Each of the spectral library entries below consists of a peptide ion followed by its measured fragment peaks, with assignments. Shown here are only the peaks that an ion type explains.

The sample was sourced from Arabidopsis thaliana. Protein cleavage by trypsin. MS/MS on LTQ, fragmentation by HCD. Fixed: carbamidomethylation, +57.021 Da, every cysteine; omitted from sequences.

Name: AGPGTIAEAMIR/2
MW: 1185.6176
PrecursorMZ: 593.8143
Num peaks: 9
102.0551 25 imm. E
104.0530 36 imm. M
175.1187 60 y_1
520.7794 34 y_10-18^2+
529.7862 31 y_10^2+
619.3230 30 y_5
690.3600 100 y_6
803.4437 49 y_7
961.5151 31 y_9
How sure: near certain

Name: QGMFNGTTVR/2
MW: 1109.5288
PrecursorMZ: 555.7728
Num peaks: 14
101.0711 13 a_1
104.0531 19 imm. M
120.0809 100 imm. F
168.0767 24 b_2-18
175.1188 46 y_1
186.0873 20 b_2
300.0994 15 b_3-17
317.1282 16 b_3
533.3047 43 y_5
546.7664 73 parent-18^2+
647.3488 49 y_6
777.3931 14 y_7-17
794.4166 35 y_7
925.4590 16 y_8
How sure: near certain